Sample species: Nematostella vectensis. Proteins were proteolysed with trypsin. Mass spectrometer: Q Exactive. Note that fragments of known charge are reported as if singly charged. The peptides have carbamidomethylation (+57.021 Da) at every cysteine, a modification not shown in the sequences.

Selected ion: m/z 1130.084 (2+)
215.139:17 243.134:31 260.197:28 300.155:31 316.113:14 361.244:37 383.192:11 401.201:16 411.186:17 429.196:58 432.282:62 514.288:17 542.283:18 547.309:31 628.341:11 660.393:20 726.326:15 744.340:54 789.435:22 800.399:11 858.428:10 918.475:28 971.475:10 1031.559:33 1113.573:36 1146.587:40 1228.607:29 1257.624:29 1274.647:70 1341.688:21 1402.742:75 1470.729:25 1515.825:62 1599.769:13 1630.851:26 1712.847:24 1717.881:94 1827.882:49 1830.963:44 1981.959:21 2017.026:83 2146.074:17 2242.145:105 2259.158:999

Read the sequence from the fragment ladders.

With m/z 1130.084 and charge 2+, the precursor has a neutral mass of 2258.153 Da.

y ladder as read from the C-terminus, with water plus a proton (19.018) as the base:
y2 260.197: +241.179 = possibly K + L/I (order not shown)
y3 361.244: +101.047 = T
y4 432.282: +71.038 = A
y5 547.309: +115.027 = D
y6 660.393: +113.084 = L/I
y7 789.435: +129.042 = E
y8 918.475: +129.040 = E
y9 1031.559: +113.084 = L/I
y10 1146.587: +115.028 = D
y11 1274.647: +128.060 = Q
y12 1402.742: +128.095 = K
y13 1515.825: +113.083 = L/I
y14 1630.851: +115.026 = D
y15 1717.881: +87.030 = S
y16 1830.963: +113.082 = L/I
y ion 2017.026: +186.063 = possibly W, or A + D, or E + G (order not shown)
y ion 2146.074: +129.048 = E
Gap between the last y ion and the whole peptide (MH+): 113.09 = L/I

b series, reading in from the N-terminus, initial value a proton (1.007):
b2 243.134: +242.127 = possibly E + L/I, or K + N (order not shown)
b3 300.155: +57.021 = G
b4 429.196: +129.041 = E
b5 542.283: +113.087 = L/I
b7 744.340: +202.057 = possibly D + S (order not shown)
b ion 1113.573: +369.233 = a stretch that the mass alone does not identify
b ion 1228.607: +115.034 = D
b ion 1341.688: +113.081 = L/I
b ion 1470.729: +129.041 = E
b ion 1599.769: +129.040 = E
b ion 1712.847: +113.078 = L/I
b ion 1827.882: +115.035 = D

The steps fix LEGELSDLKQDLEELDAT<241.179>, where a mass stands for residues that they leave open. I and L are not distinguished.

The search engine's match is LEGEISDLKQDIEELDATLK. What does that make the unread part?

241.179: LK, 241.179 by calculation
Its calculated mass is 2258.153 Da, and the precursor gives 2258.153.

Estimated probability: 0.99
Matched peaks: [(260.197, "y2"), (361.244, "y3"), (432.282, "y4"), (547.309, "y5"), (660.393, "y6"), (789.435, "y7"), (918.475, "y8"), (1031.559, "y9"), (1146.587, "y10"), (1274.647, "y11"), (1402.742, "y12"), (1515.825, "y13"), (1630.851, "y14"), (1717.881, "y15"), (1830.963, "y16"), (2017.026, "y18"), (2146.074, "y19"), (243.134, "b2"), (300.155, "b3"), (429.196, "b4"), (542.283, "b5"), (744.340, "b7"), (1113.573, "b10"), (1228.607, "b11"), (1341.688, "b12"), (1470.729, "b13"), (1599.769, "b14"), (1712.847, "b15"), (1827.882, "b16"), (1257.624, "y11-NH3"), (411.186, "b4-H2O"), (726.326, "b7-H2O"), (1981.959, "b18-H2O"), (215.139, "a2"), (401.201, "a4"), (514.288, "a5"), (2259.158, "precursor"), (316.113, "EGE internal")]